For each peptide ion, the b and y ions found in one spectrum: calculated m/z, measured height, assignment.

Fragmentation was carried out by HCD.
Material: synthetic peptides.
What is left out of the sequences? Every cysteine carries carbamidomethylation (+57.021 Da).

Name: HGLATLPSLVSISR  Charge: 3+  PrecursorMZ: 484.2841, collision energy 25
175.119	4 (y1)
195.088	2 (b2)
262.151	7 (y2)
281.171	6 (y5++)
308.172	3 (b3)
337.713	1 (y6++)
345.700	6 (b7++)
375.235	16 (y3)
379.209	5 (b4)
389.216	4 (b8++)
429.756	99 (y8++)
445.758	4 (b9++)
462.267	100 (y4)
480.257	31 (b5)
486.298	4 (y9++)
495.293	3 (b10++)
538.809	2 (b11++)
561.336	78 (y5)
593.341	89 (b6)
595.351	3 (b12++)
674.420	24 (y6)
761.452	36 (y7)
777.425	22 (b8)
858.504	38 (y8)
890.509	20 (b9)

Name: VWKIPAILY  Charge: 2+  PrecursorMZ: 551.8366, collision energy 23
182.081	53 (y1)
286.155	18 (b2)
295.165	45 (y2)
404.758	26 (b7++)
414.250	2 (b3)
461.300	59 (b8++)
502.302	2 (y8++)
527.334	13 (b4)
576.339	13 (y5)
689.423	5 (y6)
695.424	9 (b6)
808.508	100 (b7)
817.518	35 (y7)
921.592	35 (b8)
1003.598	9 (y8)

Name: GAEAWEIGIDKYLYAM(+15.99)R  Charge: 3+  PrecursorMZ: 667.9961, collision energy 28
129.066	43 (b2)
175.119	3 (y1)
258.108	35 (b3)
278.631	2 (y4++)
322.154	3 (y2)
329.146	20 (b4)
393.191	8 (y3)
480.752	4 (y7++)
515.225	9 (b5)
538.266	8 (y8++)
556.255	29 (y4)
594.808	5 (y9++)
623.318	45 (y10++)
644.267	5 (b6)
669.339	17 (y5)
679.860	46 (y11++)
744.382	60 (y12++)
757.352	4 (b7)
814.373	2 (b8)
832.402	17 (y6)
837.421	100 (y13++)
872.940	75 (y14++)
927.457	2 (b9)
937.461	30 (y15++)
960.497	6 (y7)
1075.524	8 (y8)
1188.608	2 (y9)
1245.630	9 (y10)
1333.642	3 (b12)
1358.714	3 (y11)

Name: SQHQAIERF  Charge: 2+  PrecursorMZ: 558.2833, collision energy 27
166.086	3 (y1)
216.098	14 (b2)
322.187	5 (y2)
353.157	19 (b3)
450.738	100 (y7++)
451.230	45 (y3)
475.744	11 (b8++)
481.215	12 (b4)
514.767	3 (y8++)
552.253	8 (b5)
564.314	10 (y4)
635.351	34 (y5)
665.337	4 (b6)
763.410	44 (y6)
794.379	2 (b7)
900.469	38 (y7)

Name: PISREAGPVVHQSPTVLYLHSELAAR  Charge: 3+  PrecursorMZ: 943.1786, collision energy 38
175.119	41 (y1)
211.144	12 (b2)
280.164	8 (y5++)
298.176	11 (b3)
404.719	19 (b8++)
430.277	15 (y4)
454.253	19 (b9++)
559.320	8 (y5)
572.317	12 (b11++)
636.346	15 (b12++)
646.352	21 (y6)
654.357	10 (b6)
679.862	14 (b13++)
711.378	27 (b7)
783.411	27 (y7)
896.495	28 (y8)
907.500	60 (b9)
1006.568	100 (b10)
1059.558	31 (y9)
1143.627	14 (b11)
1172.642	30 (y10)
1271.686	14 (b12)
1372.758	6 (y12)
1469.811	41 (y13)
1556.818	20 (b15)
1684.902	7 (y15)

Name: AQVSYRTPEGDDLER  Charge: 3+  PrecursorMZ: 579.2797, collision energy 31
175.119	4 (y1)
200.103	31 (b2)
299.171	3 (b3)
417.246	5 (y3)
465.712	1 (y8++)
532.273	5 (y4)
594.286	3 (y10++)
675.818	8 (y11++)
704.321	5 (y6)
719.334	62 (y12++)
768.868	100 (y13++)
832.897	1 (y14++)
930.416	4 (y8)
1031.464	2 (y9)

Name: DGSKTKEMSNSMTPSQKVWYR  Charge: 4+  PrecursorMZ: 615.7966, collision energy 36
173.056	10 (b2)
175.119	48 (y1)
260.088	4 (b3)
338.182	22 (y2)
355.194	7 (y8+++)
373.688	6 (b7++)
376.216	5 (y5++)
440.245	4 (y6++)
482.724	5 (b9++)
483.761	9 (y7++)
489.230	8 (b5)
524.262	88 (y3)
532.288	71 (y8++)
582.812	29 (y9++)
583.261	12 (b11++)
617.325	7 (b6)
623.330	100 (y4)
648.332	6 (y10++)
691.848	13 (y11++)
746.368	11 (b7)
751.425	48 (y5)
792.385	10 (y13++)
879.484	20 (y6)
966.516	13 (y7)
1063.568	55 (y8)
1164.616	10 (y9)

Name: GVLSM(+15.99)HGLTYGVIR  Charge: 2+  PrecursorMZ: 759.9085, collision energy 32
157.097	12 (b2)
175.119	20 (y1)
270.181	12 (b3)
288.203	5 (y2)
357.213	8 (b4)
387.271	2 (y3)
444.293	11 (y4)
504.249	2 (b5)
508.288	40 (y9++)
581.805	8 (y10++)
607.356	17 (y5)
616.311	4 (b12++)
625.322	23 (y11++)
641.308	7 (b6)
672.853	4 (b13++)
681.864	20 (y12++)
698.329	2 (b7)
708.404	25 (y6)
811.413	5 (b8)
821.488	23 (y7)
878.509	100 (y8)
1015.568	66 (y9)
1075.524	3 (b10)
1132.546	3 (b11)
1162.604	7 (y10)
1231.614	3 (b12)
1249.636	12 (y11)
1344.698	2 (b13)
1362.720	2 (y12)

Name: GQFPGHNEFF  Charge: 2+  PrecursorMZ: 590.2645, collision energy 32
166.086	88 (y1)
186.087	100 (b2)
313.155	15 (y2)
333.156	12 (b3)
424.190	4 (y7++)
434.191	3 (b8++)
693.299	12 (y5)
738.332	4 (b7)
847.373	59 (y7)
867.374	18 (b8)
994.442	26 (y8)
1014.443	12 (b9)